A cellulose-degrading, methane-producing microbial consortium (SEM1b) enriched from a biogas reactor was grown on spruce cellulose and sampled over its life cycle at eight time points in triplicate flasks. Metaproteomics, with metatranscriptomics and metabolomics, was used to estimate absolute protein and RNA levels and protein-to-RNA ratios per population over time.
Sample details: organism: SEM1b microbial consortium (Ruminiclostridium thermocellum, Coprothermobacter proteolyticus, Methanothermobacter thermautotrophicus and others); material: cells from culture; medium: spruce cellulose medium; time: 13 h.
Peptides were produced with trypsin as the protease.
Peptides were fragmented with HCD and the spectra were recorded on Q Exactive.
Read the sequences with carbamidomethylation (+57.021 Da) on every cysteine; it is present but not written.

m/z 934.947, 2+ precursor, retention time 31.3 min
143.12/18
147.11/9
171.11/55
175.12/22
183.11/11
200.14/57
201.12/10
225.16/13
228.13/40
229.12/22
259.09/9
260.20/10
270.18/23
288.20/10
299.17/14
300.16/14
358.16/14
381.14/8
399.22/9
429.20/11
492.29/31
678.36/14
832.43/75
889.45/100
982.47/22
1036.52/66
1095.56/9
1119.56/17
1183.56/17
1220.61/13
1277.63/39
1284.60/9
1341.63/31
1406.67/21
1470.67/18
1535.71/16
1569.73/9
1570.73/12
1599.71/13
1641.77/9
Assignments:
- a2, 143.12
- b2, 171.11
- y1, 175.12
- int(VE-CO), 201.12
- int(VE), 229.12
- int(EE), 259.09
- b3, 270.18
- y2, 288.20
- int(AVE), 300.16
- int(VEE), 358.16
- b4, 399.22
- int(AVEE), 429.20
- y4, 492.29
- y6, 678.36
- y8, 832.43
- y9, 889.45
- y10, 1036.52
- y11-CH4SO, 1119.56
- y11, 1183.56
- y12-CH4SO, 1220.61
- y13-CH4SO, 1277.63
- y12, 1284.60
- y13, 1341.63
- y14-CH4SO, 1406.67
- y14, 1470.67
- y15-CH4SO, 1535.71
- y15, 1599.71
Top hit: VAVEEGTM(+15.99)FGPGGEGFLR
Confidence: 99%
Modifications: oxidation on M8
Formula: C82H125N21O27S
Share of listed intensity explained: 76%
Taxon: Coprothermobacter proteolyticus
Order taken from the database: V1-A2, P11-G12, G13-E14, G15-F16